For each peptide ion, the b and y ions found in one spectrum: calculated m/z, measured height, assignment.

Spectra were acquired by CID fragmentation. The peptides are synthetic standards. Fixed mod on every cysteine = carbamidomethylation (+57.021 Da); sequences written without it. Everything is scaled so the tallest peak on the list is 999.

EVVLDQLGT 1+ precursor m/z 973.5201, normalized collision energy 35
328.19 30 b3
418.23 30 y4
533.26 30 y5
556.30 30 b5
646.34 70 y6
684.36 220 b6
745.41 80 y7
797.44 999 b7
844.48 20 y8
854.46 739 b8

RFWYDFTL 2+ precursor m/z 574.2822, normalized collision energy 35
233.15 200 y2
304.18 20 b2
380.22 70 y3
458.21 40 b6²⁺
490.26 80 b3
495.24 130 y4
508.73 999 b7²⁺
653.32 90 b4
658.31 70 y5
768.35 100 b5
844.39 20 y6
915.41 460 b6
1016.46 500 b7

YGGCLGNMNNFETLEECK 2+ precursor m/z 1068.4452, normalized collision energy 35
307.14 70 y2
436.19 180 y3
438.14 80 b4
551.23 120 b5
565.23 539 y4
585.26 10 y9²⁺
608.25 70 b6
642.28 20 y10²⁺
678.31 440 y5
722.29 90 b7
779.36 919 y6
793.33 20 y13²⁺
849.88 30 y14²⁺
853.33 160 b8
908.40 669 y7
929.89 70 y15²⁺
958.40 170 y16²⁺
967.38 150 b9
986.91 70 y17²⁺
1055.47 390 y8
1081.42 60 b10
1169.51 490 y9
1228.49 120 b11
1283.56 999 y10
1357.53 210 b12
1414.60 579 y11
1458.58 120 b13
1528.64 300 y12
1571.66 150 b14
1585.66 809 y13
1698.75 190 y14
1700.70 180 b15
1829.75 130 b16
1972.82 10 y17
1989.78 20 b17

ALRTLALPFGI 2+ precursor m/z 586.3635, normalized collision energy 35
341.23 10 b3
418.77 40 b8²⁺
433.24 819 y4
442.28 10 b4
492.31 110 b9²⁺
494.30 20 y9²⁺
520.82 260 b10²⁺
546.33 130 y5
550.84 30 y10²⁺
555.36 180 b5
617.37 30 y6
626.40 120 b6
739.48 999 b7
831.50 20 y8
983.60 60 b9
987.60 10 y9
1040.63 30 b10

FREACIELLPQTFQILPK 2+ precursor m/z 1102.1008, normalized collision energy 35
357.25 33 y3
470.33 22 y4
504.26 33 b4
536.31 22 y9²⁺
592.86 11 y10²⁺
598.39 44 y5
615.32 33 b10²⁺
664.29 33 b5
713.92 22 y12²⁺
729.87 22 b12²⁺
745.46 44 y6
770.46 22 y13²⁺
777.37 66 b6
803.41 22 b13²⁺
846.51 55 y7
850.48 22 y14²⁺
867.44 220 b14²⁺
885.99 33 y15²⁺
906.41 165 b7
923.98 241 b15²⁺
950.52 44 y16²⁺
974.57 44 y8
980.52 77 b16²⁺
1019.50 230 b8
1028.57 88 y17²⁺
1029.05 154 b17²⁺
1071.62 736 y9
1132.58 999 b9
1184.70 88 y10
1229.63 33 b10
1297.79 66 y11
1357.69 110 b11
1426.83 44 y12
1458.74 88 b12
1605.81 55 b13
1733.87 66 b14
1770.98 33 y15
1846.95 187 b15
1900.02 33 y16
1960.04 571 b16

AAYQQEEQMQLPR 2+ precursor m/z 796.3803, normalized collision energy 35
272.17 619 y2
306.14 20 b3
385.26 599 y3
386.71 20 y6²⁺
434.20 70 b4
451.23 20 y7²⁺
513.31 290 y4
515.75 10 y8²⁺
562.26 80 b5
579.78 20 y9²⁺
643.81 110 y10²⁺
644.35 410 y5
691.30 180 b6
725.34 400 y11²⁺
760.86 50 y12²⁺
772.41 200 y6
820.35 80 b7
901.46 180 y7
948.41 190 b8
1030.50 260 y8
1079.45 250 b9
1158.56 230 y9
1207.50 559 b10
1286.62 30 y10
1320.59 999 b11
1417.64 30 b12

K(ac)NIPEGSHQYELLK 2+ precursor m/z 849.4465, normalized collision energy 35
260.20 10 y2
285.16 170 b2
373.28 30 y3
398.24 280 b3
502.32 20 y4
624.34 20 b5
650.83 80 y11²⁺
663.31 30 b11²⁺
665.39 40 y5
707.37 170 y12²⁺
719.85 50 b12²⁺
764.39 20 y13²⁺
768.39 30 b7
776.39 50 b13²⁺
793.45 40 y6
905.45 30 b8
930.50 60 y7
1017.54 20 y8
1033.51 30 b9
1074.56 100 y9
1196.57 30 b10
1203.60 30 y10
1300.65 999 y11
1325.61 50 b11
1413.74 40 y12
1438.70 40 b12
1551.78 50 b13

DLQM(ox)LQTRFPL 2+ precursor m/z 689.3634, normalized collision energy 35
229.15 363 y2
317.19 10 y5²⁺
357.18 30 b3
376.22 161 y3
381.22 20 y6²⁺
437.76 10 y7²⁺
501.76 151 b8²⁺
504.21 50 b4
511.28 303 y8²⁺
532.32 282 y4
575.29 373 b9²⁺
617.30 131 b5
623.82 656 b10²⁺
631.85 252 y10²⁺
633.37 353 y5
745.35 81 b6
761.43 101 y6
846.40 131 b7
874.51 111 y7
1002.50 293 b8
1021.55 81 y8
1149.61 999 y9
1246.62 20 b10

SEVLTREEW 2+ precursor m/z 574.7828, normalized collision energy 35
205.10 300 y1
217.08 370 b2
316.15 569 b3
334.14 50 y2
343.70 20 b6²⁺
408.22 10 b7²⁺
417.21 10 y6²⁺
429.23 170 b4
463.18 90 y3
466.75 180 y7²⁺
472.74 110 b8²⁺
530.28 100 b5
531.27 40 y8²⁺
619.28 260 y4
686.38 220 b6
720.33 699 y5
815.43 290 b7
833.42 579 y6
932.48 410 y7
944.47 999 b8

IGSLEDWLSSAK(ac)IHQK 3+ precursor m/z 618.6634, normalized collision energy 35
258.14 30 b3
275.17 20 y2
412.23 20 y3
427.25 20 y7²⁺
470.76 50 y8²⁺
500.27 10 b5
525.31 20 y4
527.31 50 y9²⁺
620.35 20 y10²⁺
677.86 90 y11²⁺
695.42 20 y5
742.38 230 y12²⁺
766.46 10 y6
790.41 30 b14²⁺
798.92 200 y13²⁺
801.38 20 b7
842.44 719 y14²⁺
853.49 20 y7
854.44 20 b15²⁺
870.95 999 y15²⁺
940.52 30 y8

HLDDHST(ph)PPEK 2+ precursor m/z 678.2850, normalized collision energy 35
251.15 90 b2
366.18 30 b3
373.21 30 y3
438.19 20 y7²⁺
443.66 20 b7²⁺
470.26 999 y4
481.20 150 b4
492.18 30 b8²⁺
540.71 30 b9²⁺
553.21 60 y9²⁺
605.23 120 b10²⁺
609.76 160 y10²⁺
651.27 90 y5
705.30 50 b6
738.31 30 y6
875.37 50 y7
886.31 110 b7
990.39 80 y8
1105.42 150 y9
1209.46 30 b10
1218.50 10 y10

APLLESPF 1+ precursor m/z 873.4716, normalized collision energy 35
263.14 60 y2
282.18 30 b3
350.17 120 y3
395.27 100 b4
479.21 30 y4
524.31 470 b5
592.30 80 y5
611.34 999 b6
705.38 30 y6
708.39 120 b7
802.43 30 y7

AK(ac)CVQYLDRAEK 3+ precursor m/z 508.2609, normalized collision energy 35
242.15 160 b2
252.15 20 y4²⁺
309.66 10 y5²⁺
366.21 10 y6²⁺
402.18 50 b3
447.74 40 y7²⁺
501.25 20 b4
503.29 20 y4
561.30 170 y9²⁺
588.80 10 b9²⁺
618.32 20 y5
629.31 30 b5
641.32 999 y10²⁺
688.84 30 b11²⁺
726.37 100 y11²⁺
731.40 20 y6
792.37 20 b6
894.47 10 y7
1020.48 10 b8